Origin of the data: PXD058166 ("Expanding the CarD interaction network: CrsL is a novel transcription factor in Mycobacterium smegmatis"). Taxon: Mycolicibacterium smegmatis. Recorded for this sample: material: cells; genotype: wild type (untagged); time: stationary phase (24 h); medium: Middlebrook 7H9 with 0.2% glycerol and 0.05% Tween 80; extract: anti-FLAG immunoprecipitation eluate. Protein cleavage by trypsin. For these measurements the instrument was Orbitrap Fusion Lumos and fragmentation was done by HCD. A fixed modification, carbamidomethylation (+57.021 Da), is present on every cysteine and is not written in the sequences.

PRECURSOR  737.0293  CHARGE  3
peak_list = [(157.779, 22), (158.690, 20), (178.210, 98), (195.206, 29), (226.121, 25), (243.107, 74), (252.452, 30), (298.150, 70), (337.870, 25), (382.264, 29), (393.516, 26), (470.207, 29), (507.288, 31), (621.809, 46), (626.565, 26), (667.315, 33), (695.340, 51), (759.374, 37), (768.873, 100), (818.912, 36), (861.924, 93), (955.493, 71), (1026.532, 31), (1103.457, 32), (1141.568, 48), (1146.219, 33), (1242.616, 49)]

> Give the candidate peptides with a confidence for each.
AGNMLSVFFTDAPVHDFAAAK
Confidence: very high, 99%
Other contenders: -

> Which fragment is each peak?
b3 243.107
b5-NH3 470.207
y5 507.288
y12^2 621.809
PVHDFA internal 667.315
y13^2 695.340
y7 759.374
y14^2 768.873
y16^2 861.924
y9 955.493
y10 1026.532
y11 1141.568
y12 1242.616

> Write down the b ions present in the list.
b3.

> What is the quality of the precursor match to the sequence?
Compared with the calculated m/z (737.0297), the error amounts to -0.6 ppm.